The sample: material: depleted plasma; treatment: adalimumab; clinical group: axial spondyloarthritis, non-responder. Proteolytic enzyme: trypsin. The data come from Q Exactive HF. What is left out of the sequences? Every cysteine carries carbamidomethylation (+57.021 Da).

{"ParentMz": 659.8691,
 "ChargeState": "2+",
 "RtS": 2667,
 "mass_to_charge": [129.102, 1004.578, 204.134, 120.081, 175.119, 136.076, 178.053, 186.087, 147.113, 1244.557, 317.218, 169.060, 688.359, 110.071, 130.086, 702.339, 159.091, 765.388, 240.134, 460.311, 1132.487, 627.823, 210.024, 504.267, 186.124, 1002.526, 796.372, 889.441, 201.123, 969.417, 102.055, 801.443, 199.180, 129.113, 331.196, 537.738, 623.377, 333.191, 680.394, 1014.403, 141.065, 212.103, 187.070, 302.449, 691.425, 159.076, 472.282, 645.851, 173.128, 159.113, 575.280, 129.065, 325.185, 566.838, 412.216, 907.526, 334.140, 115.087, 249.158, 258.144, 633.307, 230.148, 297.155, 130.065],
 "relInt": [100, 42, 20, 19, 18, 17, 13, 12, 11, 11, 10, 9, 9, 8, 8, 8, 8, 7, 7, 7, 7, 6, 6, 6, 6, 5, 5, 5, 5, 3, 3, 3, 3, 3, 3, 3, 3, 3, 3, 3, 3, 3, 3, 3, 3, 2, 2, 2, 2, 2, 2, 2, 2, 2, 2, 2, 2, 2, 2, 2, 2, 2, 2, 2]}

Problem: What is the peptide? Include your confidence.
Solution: GEKPNLSYIIGK (99%)

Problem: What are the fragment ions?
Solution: [(129.102, "y1-18"), (1004.578, "y9"), (204.134, "y2"), (136.076, "imm. Y"), (147.113, "y1"), (317.218, "y3"), (169.060, "b2-18"), (130.086, "y1-17"), (186.124, "y2-18"), (1002.526, "b9"), (889.441, "b8"), (102.055, "imm. E"), (680.394, "y6"), (187.070, "b2"), (159.076, "a2"), (575.280, "PNLSY internal"), (325.185, "PNL internal"), (566.838, "y10^2+"), (412.216, "b4"), (907.526, "y8"), (297.155, "b3-18")]

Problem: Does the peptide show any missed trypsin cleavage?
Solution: None.

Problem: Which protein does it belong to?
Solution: Complement C3 (C3, P01024), residues 1613 to 1624.